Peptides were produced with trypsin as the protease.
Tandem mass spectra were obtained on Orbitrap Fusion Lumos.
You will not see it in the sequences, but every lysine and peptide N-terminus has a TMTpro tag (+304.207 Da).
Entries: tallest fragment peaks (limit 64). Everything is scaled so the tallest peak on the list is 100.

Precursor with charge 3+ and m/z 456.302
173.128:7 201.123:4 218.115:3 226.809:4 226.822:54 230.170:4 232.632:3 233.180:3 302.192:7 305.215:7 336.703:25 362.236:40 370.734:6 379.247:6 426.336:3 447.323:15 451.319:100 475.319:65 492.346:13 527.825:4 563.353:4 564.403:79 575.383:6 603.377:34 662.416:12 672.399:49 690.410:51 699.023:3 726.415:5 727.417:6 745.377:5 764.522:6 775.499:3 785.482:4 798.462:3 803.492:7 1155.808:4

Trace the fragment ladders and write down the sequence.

The precursor at m/z 456.302 with charge 3+ has a neutral mass of 1365.884 Da.

Beginning at water plus a proton (19.018), read the y ions from the C-terminus:
y1 451.319: +432.301 = K(+304.21)
y2 564.403: +113.084 = L/I
y4 764.522: +200.119 = a gap that could be L/I + S, or T + V
Spacing between the final y ion and MH+: 602.37 = residues not identified by this step

b ladder, starting at 1.007 for a proton, read from the N-terminus:
b1 362.236: +361.229 = G with the terminal +304.21
b2 475.319: +113.083 = L/I
b3 603.377: +128.058 = Q
b4 690.410: +87.033 = S
b5 803.492: +113.082 = L/I
Going from the last b ion to the whole peptide (MH+ minus water): 545.39 = a gap that could be K(+304.21) + L/I

Matched to GIQSLLK, 1365.884 Da calc. Note that the steps do not separate L from I.

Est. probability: 0.99
Fragment ions: y1 +K = 451.319, y2 +L = 564.403, y4 +SL = 764.522, b1 +G = 362.236, b2 +I = 475.319, b3 +Q = 603.377, b4 +S = 690.410, b5 +L = 803.492, b4-H2O = 672.399, b5-H2O = 785.482, a2 = 447.323, a3 = 575.383, a4 = 662.416, a5 = 775.499, internal SL-CO = 173.128, internal SL = 201.123, intact tag = 305.215